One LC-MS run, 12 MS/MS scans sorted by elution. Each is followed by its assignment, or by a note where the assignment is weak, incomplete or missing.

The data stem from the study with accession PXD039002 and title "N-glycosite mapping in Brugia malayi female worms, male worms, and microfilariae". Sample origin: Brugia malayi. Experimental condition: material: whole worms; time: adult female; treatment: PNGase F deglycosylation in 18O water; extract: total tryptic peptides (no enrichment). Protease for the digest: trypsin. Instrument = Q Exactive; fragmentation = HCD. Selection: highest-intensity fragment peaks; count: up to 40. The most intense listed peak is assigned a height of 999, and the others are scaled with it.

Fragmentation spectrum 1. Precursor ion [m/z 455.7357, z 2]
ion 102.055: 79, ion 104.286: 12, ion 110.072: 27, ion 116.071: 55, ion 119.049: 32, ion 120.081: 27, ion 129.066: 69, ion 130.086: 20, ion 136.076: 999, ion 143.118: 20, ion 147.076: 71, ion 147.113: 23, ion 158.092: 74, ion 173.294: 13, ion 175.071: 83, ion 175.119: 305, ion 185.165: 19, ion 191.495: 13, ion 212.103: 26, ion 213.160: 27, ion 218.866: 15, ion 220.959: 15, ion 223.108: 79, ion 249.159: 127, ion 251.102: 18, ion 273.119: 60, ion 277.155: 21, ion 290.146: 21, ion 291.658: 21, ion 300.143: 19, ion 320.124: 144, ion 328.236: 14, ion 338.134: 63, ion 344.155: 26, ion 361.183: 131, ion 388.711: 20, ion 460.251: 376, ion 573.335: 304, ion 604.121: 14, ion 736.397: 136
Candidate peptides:
1. SSYLVADR: 99%
Cleavages seen: 6 of 7
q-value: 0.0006
Protein match: BMA-ENPL-1, isoform b (bma-enpl-1, A0A1P6C609)
Residues: 209-216
Measured neutral mass: 909.457 Da
What each peak is:
ion 102.055: 79 (unknown), ion 104.286: 12 (unknown), ion 110.072: 27 (unknown), ion 116.071: 55 (unknown), ion 119.049: 32 (unknown), ion 120.081: 27 (unknown), ion 129.066: 69 (unknown), ion 130.086: 20 (unknown), ion 136.076: 999 (imm. Y), ion 143.118: 20 (unknown), ion 147.076: 71 (a(2)), ion 147.113: 23 (unknown), ion 158.092: 74 (y(1)-NH3), ion 173.294: 13 (unknown), ion 175.071: 83 (b(2)), ion 175.119: 305 (y(1)), ion 185.165: 19 (int LV-CO), ion 191.495: 13 (unknown), ion 212.103: 26 (unknown), ion 213.160: 27 (int LV), ion 218.866: 15 (unknown), ion 220.959: 15 (unknown), ion 223.108: 79 (int SY-CO), ion 249.159: 127 (int YL-CO), ion 251.102: 18 (int SY), ion 273.119: 60 (y(2)-NH3), ion 277.155: 21 (int YL), ion 290.146: 21 (y(2)), ion 291.658: 21 (unknown), ion 300.143: 19 (unknown), ion 320.124: 144 (b(3)-H2O), ion 328.236: 14 (unknown), ion 338.134: 63 (b(3)), ion 344.155: 26 (y(3)-NH3), ion 361.183: 131 (y(3)), ion 388.711: 20 (unknown), ion 460.251: 376 (y(4)), ion 573.335: 304 (y(5)), ion 604.121: 14 (unknown), ion 736.397: 136 (y(6))

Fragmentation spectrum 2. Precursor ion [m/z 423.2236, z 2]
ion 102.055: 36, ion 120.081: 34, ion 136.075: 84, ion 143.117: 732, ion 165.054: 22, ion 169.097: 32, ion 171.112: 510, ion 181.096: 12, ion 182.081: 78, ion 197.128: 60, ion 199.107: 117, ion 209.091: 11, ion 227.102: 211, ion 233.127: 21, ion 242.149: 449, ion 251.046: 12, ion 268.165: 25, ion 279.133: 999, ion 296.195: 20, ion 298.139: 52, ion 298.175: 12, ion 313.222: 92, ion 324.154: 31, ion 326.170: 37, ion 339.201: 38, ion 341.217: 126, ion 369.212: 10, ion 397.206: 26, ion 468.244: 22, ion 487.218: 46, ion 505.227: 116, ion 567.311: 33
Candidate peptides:
1. AVAVPEPY: 98%
Cleavages seen: 5 of 7
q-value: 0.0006
Measured neutral mass: 844.433 Da
What each peak is:
ion 102.055: 36 (imm. E), ion 120.081: 34 (unknown), ion 136.075: 84 (imm. Y), ion 143.117: 732 (a(2)), ion 165.054: 22 (unknown), ion 169.097: 32 (unknown), ion 171.112: 510 (b(2)), ion 181.096: 12 (unknown), ion 182.081: 78 (y(1)), ion 197.128: 60 (int VP), ion 199.107: 117 (int PE-CO), ion 209.091: 11 (int PE-H2O), ion 227.102: 211 (int PE), ion 233.127: 21 (unknown), ion 242.149: 449 (b(3)), ion 251.046: 12 (unknown), ion 268.165: 25 (int AVP), ion 279.133: 999 (y(2)), ion 296.195: 20 (unknown), ion 298.139: 52 (unknown), ion 298.175: 12 (unknown), ion 313.222: 92 (a(4)), ion 324.154: 31 (int PEP), ion 326.170: 37 (int VPE), ion 339.201: 38 (unknown), ion 341.217: 126 (b(4)), ion 369.212: 10 (unknown), ion 397.206: 26 (int AVPE), ion 468.244: 22 (unknown), ion 487.218: 46 (y(4)-H2O), ion 505.227: 116 (y(4)), ion 567.311: 33 (b(6))

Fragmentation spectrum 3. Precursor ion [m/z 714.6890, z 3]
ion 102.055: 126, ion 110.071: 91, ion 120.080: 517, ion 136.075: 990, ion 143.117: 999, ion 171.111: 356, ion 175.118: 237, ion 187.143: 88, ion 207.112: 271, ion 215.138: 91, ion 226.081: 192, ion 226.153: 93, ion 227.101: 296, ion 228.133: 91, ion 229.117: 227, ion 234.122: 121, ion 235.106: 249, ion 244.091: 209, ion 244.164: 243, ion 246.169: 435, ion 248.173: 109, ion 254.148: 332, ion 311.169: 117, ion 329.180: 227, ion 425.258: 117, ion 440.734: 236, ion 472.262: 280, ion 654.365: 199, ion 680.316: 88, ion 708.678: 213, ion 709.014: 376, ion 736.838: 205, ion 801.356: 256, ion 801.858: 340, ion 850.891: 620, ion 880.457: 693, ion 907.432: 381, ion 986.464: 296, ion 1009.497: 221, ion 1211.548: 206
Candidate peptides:
1. GIGTIVENFSDEPETQHIR: 99%
Cleavages seen: 12 of 18
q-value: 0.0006
Measured neutral mass: 2141.045 Da
What each peak is:
ion 102.055: 126 (imm. E), ion 110.071: 91 (imm. H), ion 120.080: 517 (imm. F), ion 136.075: 990 (unknown), ion 143.117: 999 (a(2)), ion 171.111: 356 (b(2)), ion 175.118: 237 (y(1)), ion 187.143: 88 (int TI-CO), ion 207.112: 271 (int FS-CO), ion 215.138: 91 (int TI), ion 226.081: 192 (int EN-H2O), ion 226.153: 93 (unknown), ion 227.101: 296 (int EP), ion 228.133: 91 (b(3)), ion 229.117: 227 (int VE), ion 234.122: 121 (unknown), ion 235.106: 249 (int FS), ion 244.091: 209 (int EN), ion 244.164: 243 (unknown), ion 246.169: 435 (unknown), ion 248.173: 109 (unknown), ion 254.148: 332 (unknown), ion 311.169: 117 (b(4)-H2O), ion 329.180: 227 (b(4)), ion 425.258: 117 (y(3)), ion 440.734: 236 (y(7)(2+)), ion 472.262: 280 (unknown), ion 654.365: 199 (y(5)), ion 680.316: 88 (unknown), ion 708.678: 213 (p-H2O(3+)), ion 709.014: 376 (p-NH3(3+)), ion 736.838: 205 (y(12)(2+)), ion 801.356: 256 (y(13)(2+)), ion 801.858: 340 (y(13)(2+) isotope), ion 850.891: 620 (y(14)(2+)), ion 880.457: 693 (y(7)), ion 907.432: 381 (y(15)(2+)), ion 986.464: 296 (y(17)(2+)), ion 1009.497: 221 (y(8)), ion 1211.548: 206 (y(10))

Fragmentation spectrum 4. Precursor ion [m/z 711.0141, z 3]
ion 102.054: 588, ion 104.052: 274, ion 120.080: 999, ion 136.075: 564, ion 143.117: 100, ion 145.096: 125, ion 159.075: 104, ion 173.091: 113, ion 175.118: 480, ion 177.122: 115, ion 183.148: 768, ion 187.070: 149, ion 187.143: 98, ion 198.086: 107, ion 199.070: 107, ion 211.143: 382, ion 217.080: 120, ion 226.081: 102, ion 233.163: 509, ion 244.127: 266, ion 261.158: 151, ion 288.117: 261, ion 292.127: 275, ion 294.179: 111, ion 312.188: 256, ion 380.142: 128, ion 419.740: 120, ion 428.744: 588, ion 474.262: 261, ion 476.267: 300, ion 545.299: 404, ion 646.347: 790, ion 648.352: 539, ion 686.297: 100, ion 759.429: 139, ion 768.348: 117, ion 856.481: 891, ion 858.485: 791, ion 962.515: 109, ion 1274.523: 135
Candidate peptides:
1. LFSEYQSMTGEPLTAAVER picked at isotope +2: 90%
Cleavages seen: 8 of 18
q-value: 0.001
Measured neutral mass: 2130.020 Da (M+2 peak)
What each peak is:
ion 102.054: 588 (imm. E), ion 104.052: 274 (imm. M), ion 120.080: 999 (imm. F), ion 136.075: 564 (imm. Y), ion 143.117: 100 (unknown), ion 145.096: 125 (int TA-CO), ion 159.075: 104 (int TG), ion 173.091: 113 (int TA), ion 175.118: 480 (y(1)), ion 177.122: 115 (unknown), ion 183.148: 768 (int PL-CO), ion 187.070: 149 (int GE), ion 187.143: 98 (unknown), ion 198.086: 107 (unknown), ion 199.070: 107 (int SE-H2O), ion 211.143: 382 (int PL), ion 217.080: 120 (int SE), ion 226.081: 102 (unknown), ion 233.163: 509 (a(2)), ion 244.127: 266 (int TAA), ion 261.158: 151 (b(2)), ion 288.117: 261 (int TGE), ion 292.127: 275 (int YQ), ion 294.179: 111 (int PLT-H2O), ion 312.188: 256 (int PLT), ion 380.142: 128 (int SEY), ion 419.740: 120 (y(8)-H2O(2+)), ion 428.744: 588 (y(8)(2+)), ion 474.262: 261 (y(4)), ion 476.267: 300 (unknown), ion 545.299: 404 (y(5)), ion 646.347: 790 (y(6)), ion 648.352: 539 (unknown), ion 686.297: 100 (unknown), ion 759.429: 139 (y(7)), ion 768.348: 117 (b(6)), ion 856.481: 891 (y(8)), ion 858.485: 791 (unknown), ion 962.515: 109 (unknown), ion 1274.523: 135 (unknown)

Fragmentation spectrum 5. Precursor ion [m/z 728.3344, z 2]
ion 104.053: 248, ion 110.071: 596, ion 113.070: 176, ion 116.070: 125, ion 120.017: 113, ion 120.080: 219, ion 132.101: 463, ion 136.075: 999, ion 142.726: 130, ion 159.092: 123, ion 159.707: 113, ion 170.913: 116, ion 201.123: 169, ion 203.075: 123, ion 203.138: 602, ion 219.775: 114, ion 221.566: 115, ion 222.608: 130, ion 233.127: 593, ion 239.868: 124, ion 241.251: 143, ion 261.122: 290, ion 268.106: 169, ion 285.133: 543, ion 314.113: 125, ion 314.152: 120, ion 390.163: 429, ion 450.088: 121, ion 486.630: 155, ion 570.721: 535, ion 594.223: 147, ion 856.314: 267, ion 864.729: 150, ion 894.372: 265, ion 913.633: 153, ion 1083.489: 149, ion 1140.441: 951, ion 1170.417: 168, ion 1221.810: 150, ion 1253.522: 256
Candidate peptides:
1. FHPYEYGMDLAL: 85%
Cleavages seen: 5 of 11
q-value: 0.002
Protein match: Purine nucleoside phosphorylase (bma-pnp-1, A0A0H5RZ85)
Residues: 99-110
Measured neutral mass: 1454.654 Da
What each peak is:
ion 104.053: 248 (imm. M), ion 110.071: 596 (imm. H), ion 113.070: 176 (unknown), ion 116.070: 125 (unknown), ion 120.017: 113 (unknown), ion 120.080: 219 (imm. F), ion 132.101: 463 (y(1)), ion 136.075: 999 (imm. Y), ion 142.726: 130 (unknown), ion 159.092: 123 (unknown), ion 159.707: 113 (unknown), ion 170.913: 116 (unknown), ion 201.123: 169 (unknown), ion 203.075: 123 (unknown), ion 203.138: 602 (y(2)), ion 219.775: 114 (unknown), ion 221.566: 115 (unknown), ion 222.608: 130 (unknown), ion 233.127: 593 (int PY-CO), ion 239.868: 124 (unknown), ion 241.251: 143 (unknown), ion 261.122: 290 (int PY), ion 268.106: 169 (unknown), ion 285.133: 543 (b(2)), ion 314.113: 125 (unknown), ion 314.152: 120 (unknown), ion 390.163: 429 (int PYE), ion 450.088: 121 (unknown), ion 486.630: 155 (unknown), ion 570.721: 535 (b(9)(2+)), ion 594.223: 147 (unknown), ion 856.314: 267 (unknown), ion 864.729: 150 (unknown), ion 894.372: 265 (b(7)), ion 913.633: 153 (unknown), ion 1083.489: 149 (unknown), ion 1140.441: 951 (b(9)), ion 1170.417: 168 (unknown), ion 1221.810: 150 (unknown), ion 1253.522: 256 (b(10))

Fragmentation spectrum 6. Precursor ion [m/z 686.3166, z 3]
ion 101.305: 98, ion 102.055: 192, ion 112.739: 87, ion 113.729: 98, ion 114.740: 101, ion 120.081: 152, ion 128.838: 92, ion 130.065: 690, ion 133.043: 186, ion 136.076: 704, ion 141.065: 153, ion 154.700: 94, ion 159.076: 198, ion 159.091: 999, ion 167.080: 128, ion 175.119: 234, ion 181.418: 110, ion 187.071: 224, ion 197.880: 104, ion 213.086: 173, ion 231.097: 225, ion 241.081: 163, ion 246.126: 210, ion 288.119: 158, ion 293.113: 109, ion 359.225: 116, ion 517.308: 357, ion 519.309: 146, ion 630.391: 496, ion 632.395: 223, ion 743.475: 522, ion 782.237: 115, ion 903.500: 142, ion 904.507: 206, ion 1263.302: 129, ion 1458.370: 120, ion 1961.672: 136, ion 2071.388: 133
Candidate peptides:
1. GETEEEYEWC[Carbamidomethyl]ILQTLR picked at isotope +1: 90%
Cleavages seen: 7 of 15
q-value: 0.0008
Measured neutral mass: 2055.928 Da (M+1 peak)
What each peak is:
ion 101.305: 98 (unknown), ion 102.055: 192 (imm. E), ion 112.739: 87 (unknown), ion 113.729: 98 (unknown), ion 114.740: 101 (unknown), ion 120.081: 152 (unknown), ion 128.838: 92 (unknown), ion 130.065: 690 (unknown), ion 133.043: 186 (imm. C(cam)), ion 136.076: 704 (imm. Y), ion 141.065: 153 (unknown), ion 154.700: 94 (unknown), ion 159.076: 198 (a(2)), ion 159.091: 999 (imm. W), ion 167.080: 128 (unknown), ion 175.119: 234 (y(1)), ion 181.418: 110 (unknown), ion 187.071: 224 (b(2)), ion 197.880: 104 (unknown), ion 213.086: 173 (int ET-H2O), ion 231.097: 225 (int ET), ion 241.081: 163 (unknown), ion 246.126: 210 (unknown), ion 288.119: 158 (b(3)), ion 293.113: 109 (int EY), ion 359.225: 116 (unknown), ion 517.308: 357 (y(4)), ion 519.309: 146 (unknown), ion 630.391: 496 (y(5)), ion 632.395: 223 (unknown), ion 743.475: 522 (y(6)), ion 782.237: 115 (unknown), ion 903.500: 142 (y(7)), ion 904.507: 206 (y(7) isotope), ion 1263.302: 129 (unknown), ion 1458.370: 120 (unknown), ion 1961.672: 136 (unknown), ion 2071.388: 133 (unknown)

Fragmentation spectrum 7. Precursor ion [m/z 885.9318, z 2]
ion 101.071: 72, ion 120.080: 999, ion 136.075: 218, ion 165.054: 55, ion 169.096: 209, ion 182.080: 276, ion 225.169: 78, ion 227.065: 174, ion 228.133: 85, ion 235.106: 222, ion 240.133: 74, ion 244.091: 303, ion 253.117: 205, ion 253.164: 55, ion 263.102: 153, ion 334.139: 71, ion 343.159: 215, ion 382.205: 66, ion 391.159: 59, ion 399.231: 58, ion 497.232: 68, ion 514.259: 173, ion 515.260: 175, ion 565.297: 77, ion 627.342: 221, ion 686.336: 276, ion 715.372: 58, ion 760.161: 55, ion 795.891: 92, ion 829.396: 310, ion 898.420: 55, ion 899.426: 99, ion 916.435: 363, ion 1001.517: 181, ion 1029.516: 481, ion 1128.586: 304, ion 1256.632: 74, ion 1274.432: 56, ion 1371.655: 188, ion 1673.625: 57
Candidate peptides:
1. RLEDLSDSIVQDFAY: 99%
Cleavages seen: 11 of 14
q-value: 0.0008
Protein match: Bm13890 (bma-tmed-10, A0A0K0IZE7)
Residues: 143-157
Measured neutral mass: 1769.849 Da
What each peak is:
ion 101.071: 72 (imm. Q), ion 120.080: 999 (imm. F), ion 136.075: 218 (imm. Y), ion 165.054: 55 (unknown), ion 169.096: 209 (unknown), ion 182.080: 276 (y(1)), ion 225.169: 78 (unknown), ion 227.065: 174 (unknown), ion 228.133: 85 (int VQ), ion 235.106: 222 (y(2)-H2O), ion 240.133: 74 (unknown), ion 244.091: 303 (int QD), ion 253.117: 205 (y(2)), ion 253.164: 55 (b(2)-NH3), ion 263.102: 153 (int DF), ion 334.139: 71 (int DFA), ion 343.159: 215 (int VQD), ion 382.205: 66 (b(3)-NH3), ion 391.159: 59 (int QDF), ion 399.231: 58 (b(3)), ion 497.232: 68 (b(4)-NH3), ion 514.259: 173 (b(4)), ion 515.260: 175 (b(9)(2+)), ion 565.297: 77 (unknown), ion 627.342: 221 (b(5)), ion 686.336: 276 (b(12)(2+)), ion 715.372: 58 (unknown), ion 760.161: 55 (unknown), ion 795.891: 92 (unknown), ion 829.396: 310 (b(7)), ion 898.420: 55 (b(8)-H2O), ion 899.426: 99 (unknown), ion 916.435: 363 (b(8)), ion 1001.517: 181 (a(9)), ion 1029.516: 481 (b(9)), ion 1128.586: 304 (b(10)), ion 1256.632: 74 (b(11)), ion 1274.432: 56 (unknown), ion 1371.655: 188 (b(12)), ion 1673.625: 57 (unknown)

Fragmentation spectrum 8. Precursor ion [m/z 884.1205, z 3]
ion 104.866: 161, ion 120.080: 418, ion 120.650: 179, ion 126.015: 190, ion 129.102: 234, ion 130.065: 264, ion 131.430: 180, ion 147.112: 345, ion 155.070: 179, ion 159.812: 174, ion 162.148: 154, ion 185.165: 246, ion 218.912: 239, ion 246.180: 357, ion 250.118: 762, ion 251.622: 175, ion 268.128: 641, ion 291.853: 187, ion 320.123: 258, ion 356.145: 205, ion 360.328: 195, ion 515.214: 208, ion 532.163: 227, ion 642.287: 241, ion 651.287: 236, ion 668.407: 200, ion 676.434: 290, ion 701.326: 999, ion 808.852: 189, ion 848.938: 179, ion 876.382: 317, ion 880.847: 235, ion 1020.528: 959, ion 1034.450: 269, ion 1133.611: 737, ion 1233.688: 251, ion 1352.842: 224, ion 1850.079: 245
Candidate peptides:
1. FN[Deamidated]GQWEIGTPSTVVIDNDFGLIVK: 85%
Cleavages seen: 8 of 23
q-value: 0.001
Protein match: BMA-CNX-1, isoform a (bma-cnx-1, A0A0H5SQ26)
Residues: 105-128
Measured neutral mass: 2649.340 Da
What each peak is:
ion 104.866: 161 (unknown), ion 120.080: 418 (imm. F), ion 120.650: 179 (unknown), ion 126.015: 190 (unknown), ion 129.102: 234 (y(1)-H2O), ion 130.065: 264 (unknown), ion 131.430: 180 (unknown), ion 147.112: 345 (y(1)), ion 155.070: 179 (unknown), ion 159.812: 174 (unknown), ion 162.148: 154 (unknown), ion 185.165: 246 (unknown), ion 218.912: 239 (unknown), ion 246.180: 357 (y(2)), ion 250.118: 762 (unknown), ion 251.622: 175 (unknown), ion 268.128: 641 (unknown), ion 291.853: 187 (unknown), ion 320.123: 258 (b(3)), ion 356.145: 205 (unknown), ion 360.328: 195 (unknown), ion 515.214: 208 (unknown), ion 532.163: 227 (unknown), ion 642.287: 241 (unknown), ion 651.287: 236 (unknown), ion 668.407: 200 (unknown), ion 676.434: 290 (y(6)), ion 701.326: 999 (unknown), ion 808.852: 189 (unknown), ion 848.938: 179 (unknown), ion 876.382: 317 (b(7)), ion 880.847: 235 (unknown), ion 1020.528: 959 (y(9)), ion 1034.450: 269 (b(9)), ion 1133.611: 737 (y(10)), ion 1233.688: 251 (unknown), ion 1352.842: 224 (unknown), ion 1850.079: 245 (unknown)

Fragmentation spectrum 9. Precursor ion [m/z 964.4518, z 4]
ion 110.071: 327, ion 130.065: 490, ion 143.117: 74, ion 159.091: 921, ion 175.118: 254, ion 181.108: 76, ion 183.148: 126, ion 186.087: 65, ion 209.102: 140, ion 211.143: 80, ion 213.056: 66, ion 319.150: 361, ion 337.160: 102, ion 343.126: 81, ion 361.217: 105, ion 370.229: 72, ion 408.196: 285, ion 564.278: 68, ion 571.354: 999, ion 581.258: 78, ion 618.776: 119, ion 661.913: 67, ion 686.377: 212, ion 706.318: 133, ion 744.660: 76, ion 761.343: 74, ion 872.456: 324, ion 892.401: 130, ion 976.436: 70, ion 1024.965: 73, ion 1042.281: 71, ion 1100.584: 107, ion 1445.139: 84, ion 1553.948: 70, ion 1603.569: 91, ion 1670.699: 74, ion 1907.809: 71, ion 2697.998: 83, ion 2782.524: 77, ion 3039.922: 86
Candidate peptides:
1. HAQAPSNWTWGIDGC[Carbamidomethyl]TGQLADMNELNIWDPLSVR picked at isotope +2: 55%
2. HAQAPSNWTWGIDGC[Carbamidomethyl]TGQLADMNELN[Deamidated]IWDPLSVR picked at isotope +1: 25%
3. HAQAPSNWTWGIDGC[Carbamidomethyl]TGQLADMN[Deamidated]ELNIWDPLSVR picked at isotope +1: 5%
A deamidated peptide is hard to tell from a heavier isotope of the unmodified one.
Protein match: T-complex protein 1 subunit gamma (bma-cct-3, A0A0K0IYP4)
Residues: 473-506
Measured neutral mass: 3853.778 Da (M+2 peak)
What each peak is under the best match:
ion 110.071: 327 (imm. H), ion 130.065: 490 (unknown), ion 143.117: 74 (unknown), ion 159.091: 921 (imm. W), ion 175.118: 254 (y(1)), ion 181.108: 76 (a(2)), ion 183.148: 126 (int PL-CO), ion 186.087: 65 (int GQ), ion 209.102: 140 (b(2)), ion 211.143: 80 (int PL), ion 213.056: 66 (unknown), ion 319.150: 361 (b(3)-H2O), ion 337.160: 102 (b(3)), ion 343.126: 81 (unknown), ion 361.217: 105 (y(3)), ion 370.229: 72 (unknown), ion 408.196: 285 (b(4)), ion 564.278: 68 (unknown), ion 571.354: 999 (y(5)), ion 581.258: 78 (b(10)-H2O(2+)), ion 618.776: 119 (b(11)(2+)), ion 661.913: 67 (unknown), ion 686.377: 212 (y(6)), ion 706.318: 133 (b(7)), ion 744.660: 76 (unknown), ion 761.343: 74 (b(14)(2+)), ion 872.456: 324 (y(7)), ion 892.401: 130 (b(8)), ion 976.436: 70 (unknown), ion 1024.965: 73 (unknown), ion 1042.281: 71 (unknown), ion 1100.584: 107 (unknown), ion 1445.139: 84 (unknown), ion 1553.948: 70 (unknown), ion 1603.569: 91 (unknown), ion 1670.699: 74 (unknown), ion 1907.809: 71 (unknown), ion 2697.998: 83 (unknown), ion 2782.524: 77 (unknown), ion 3039.922: 86 (unknown)

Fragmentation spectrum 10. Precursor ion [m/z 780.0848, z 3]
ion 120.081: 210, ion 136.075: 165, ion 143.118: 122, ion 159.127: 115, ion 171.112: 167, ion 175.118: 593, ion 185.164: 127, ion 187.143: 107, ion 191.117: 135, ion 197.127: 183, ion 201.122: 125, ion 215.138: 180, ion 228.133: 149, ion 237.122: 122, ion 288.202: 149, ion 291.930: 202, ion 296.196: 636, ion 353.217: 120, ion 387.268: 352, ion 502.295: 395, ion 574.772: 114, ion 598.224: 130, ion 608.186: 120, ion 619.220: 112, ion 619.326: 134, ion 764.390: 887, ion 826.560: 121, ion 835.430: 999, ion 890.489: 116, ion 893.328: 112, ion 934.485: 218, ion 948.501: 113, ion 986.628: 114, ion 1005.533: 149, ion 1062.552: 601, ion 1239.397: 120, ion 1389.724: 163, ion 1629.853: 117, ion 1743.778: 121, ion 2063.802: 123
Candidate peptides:
1. LTVLGATYDLEVGGLAFDDVIR picked at isotope +1: 99%
Cleavages seen: 11 of 21
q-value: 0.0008
Protein match: BMA-HSP-110 (bma-hsp-110, A0A0K0IYH1)
Residues: 222-243
Measured neutral mass: 2337.233 Da (M+1 peak)
What each peak is:
ion 120.081: 210 (imm. F), ion 136.075: 165 (imm. Y), ion 143.118: 122 (int LG-CO), ion 159.127: 115 (unknown), ion 171.112: 167 (int LG), ion 175.118: 593 (y(1)), ion 185.164: 127 (unknown), ion 187.143: 107 (a(2)), ion 191.117: 135 (unknown), ion 197.127: 183 (b(2)-H2O), ion 201.122: 125 (int TV), ion 215.138: 180 (b(2)), ion 228.133: 149 (int GGL), ion 237.122: 122 (unknown), ion 288.202: 149 (y(2)), ion 291.930: 202 (unknown), ion 296.196: 636 (b(3)-H2O), ion 353.217: 120 (unknown), ion 387.268: 352 (y(3)), ion 502.295: 395 (y(4)), ion 574.772: 114 (unknown), ion 598.224: 130 (unknown), ion 608.186: 120 (unknown), ion 619.220: 112 (unknown), ion 619.326: 134 (unknown), ion 764.390: 887 (y(6)), ion 826.560: 121 (unknown), ion 835.430: 999 (y(7)), ion 890.489: 116 (unknown), ion 893.328: 112 (unknown), ion 934.485: 218 (b(9)), ion 948.501: 113 (y(8)), ion 986.628: 114 (unknown), ion 1005.533: 149 (y(9)), ion 1062.552: 601 (y(10)), ion 1239.397: 120 (unknown), ion 1389.724: 163 (b(14)), ion 1629.853: 117 (unknown), ion 1743.778: 121 (unknown), ion 2063.802: 123 (unknown)

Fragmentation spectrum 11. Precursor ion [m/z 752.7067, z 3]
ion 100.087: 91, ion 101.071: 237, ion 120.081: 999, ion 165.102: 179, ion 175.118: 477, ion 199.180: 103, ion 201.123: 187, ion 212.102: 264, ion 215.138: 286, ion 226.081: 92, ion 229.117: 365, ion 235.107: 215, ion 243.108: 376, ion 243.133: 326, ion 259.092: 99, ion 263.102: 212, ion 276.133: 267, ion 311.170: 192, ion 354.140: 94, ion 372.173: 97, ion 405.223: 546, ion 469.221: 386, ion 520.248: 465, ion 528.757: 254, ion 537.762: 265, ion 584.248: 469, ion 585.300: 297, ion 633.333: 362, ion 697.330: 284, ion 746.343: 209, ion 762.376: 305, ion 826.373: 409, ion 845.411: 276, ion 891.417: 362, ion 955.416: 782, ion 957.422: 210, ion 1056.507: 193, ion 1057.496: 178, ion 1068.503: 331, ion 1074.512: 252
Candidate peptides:
1. IDFQNQVQTLLEEIDFM[Oxidation]R picked at isotope +1: 99%
Cleavages seen: 11 of 17
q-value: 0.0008
Protein match: Uncharacterized protein (Bm12386, A0A4E9F1V6)
Residues: 953-970
Measured neutral mass: 2255.098 Da (M+1 peak)
What each peak is:
ion 100.087: 91 (unknown), ion 101.071: 237 (imm. Q), ion 120.081: 999 (imm. F), ion 165.102: 179 (unknown), ion 175.118: 477 (y(1)), ion 199.180: 103 (unknown), ion 201.123: 187 (a(2)), ion 212.102: 264 (unknown), ion 215.138: 286 (int TL), ion 226.081: 92 (unknown), ion 229.117: 365 (b(2)), ion 235.107: 215 (int DF-CO), ion 243.108: 376 (int QN), ion 243.133: 326 (int LE), ion 259.092: 99 (int EE), ion 263.102: 212 (int DF), ion 276.133: 267 (int FQ), ion 311.170: 192 (unknown), ion 354.140: 94 (unknown), ion 372.173: 97 (int LEE), ion 405.223: 546 (y(3)-CH4SO), ion 469.221: 386 (y(3)), ion 520.248: 465 (y(4)-CH4SO), ion 528.757: 254 (unknown), ion 537.762: 265 (unknown), ion 584.248: 469 (y(4)), ion 585.300: 297 (unknown), ion 633.333: 362 (y(5)-CH4SO), ion 697.330: 284 (y(5)), ion 746.343: 209 (b(6)), ion 762.376: 305 (y(6)-CH4SO), ion 826.373: 409 (y(6)), ion 845.411: 276 (b(7)), ion 891.417: 362 (y(7)-CH4SO), ion 955.416: 782 (y(7)), ion 957.422: 210 (unknown), ion 1056.507: 193 (b(9)-H2O), ion 1057.496: 178 (b(9)-NH3), ion 1068.503: 331 (y(8)), ion 1074.512: 252 (b(9))

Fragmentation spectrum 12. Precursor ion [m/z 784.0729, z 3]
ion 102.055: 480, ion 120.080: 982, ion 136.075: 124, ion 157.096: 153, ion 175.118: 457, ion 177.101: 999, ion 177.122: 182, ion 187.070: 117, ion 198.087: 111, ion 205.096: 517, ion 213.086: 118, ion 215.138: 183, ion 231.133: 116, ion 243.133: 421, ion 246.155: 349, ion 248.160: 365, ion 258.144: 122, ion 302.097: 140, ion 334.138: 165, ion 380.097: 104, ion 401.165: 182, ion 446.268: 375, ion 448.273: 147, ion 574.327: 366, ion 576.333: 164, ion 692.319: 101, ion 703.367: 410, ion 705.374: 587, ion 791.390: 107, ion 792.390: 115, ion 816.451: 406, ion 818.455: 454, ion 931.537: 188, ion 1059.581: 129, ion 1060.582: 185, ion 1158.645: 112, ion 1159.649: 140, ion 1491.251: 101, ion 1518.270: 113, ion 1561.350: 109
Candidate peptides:
1. GFETTGVVGEDVVELLEQSIAR picked at isotope +2: 90%
Cleavages seen: 10 of 21
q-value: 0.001
Protein match: Hexokinase (Bm4678, A0A0K0JFP3)
Residues: 204-225
Measured neutral mass: 2349.197 Da (M+2 peak)
What each peak is:
ion 102.055: 480 (imm. E), ion 120.080: 982 (imm. F), ion 136.075: 124 (unknown), ion 157.096: 153 (int GV), ion 175.118: 457 (y(1)), ion 177.101: 999 (a(2)), ion 177.122: 182 (unknown), ion 187.070: 117 (int GE), ion 198.087: 111 (unknown), ion 205.096: 517 (b(2)), ion 213.086: 118 (unknown), ion 215.138: 183 (int EL-CO), ion 231.133: 116 (unknown), ion 243.133: 421 (int EL), ion 246.155: 349 (y(2)), ion 248.160: 365 (unknown), ion 258.144: 122 (int TGV), ion 302.097: 140 (int GED), ion 334.138: 165 (b(3)), ion 380.097: 104 (unknown), ion 401.165: 182 (int VGED), ion 446.268: 375 (y(4)), ion 448.273: 147 (unknown), ion 574.327: 366 (y(5)), ion 576.333: 164 (unknown), ion 692.319: 101 (b(7)), ion 703.367: 410 (y(6)), ion 705.374: 587 (unknown), ion 791.390: 107 (b(8)), ion 792.390: 115 (b(8) isotope), ion 816.451: 406 (y(7)), ion 818.455: 454 (unknown), ion 931.537: 188 (unknown), ion 1059.581: 129 (unknown), ion 1060.582: 185 (unknown), ion 1158.645: 112 (unknown), ion 1159.649: 140 (unknown), ion 1491.251: 101 (unknown), ion 1518.270: 113 (unknown), ion 1561.350: 109 (unknown)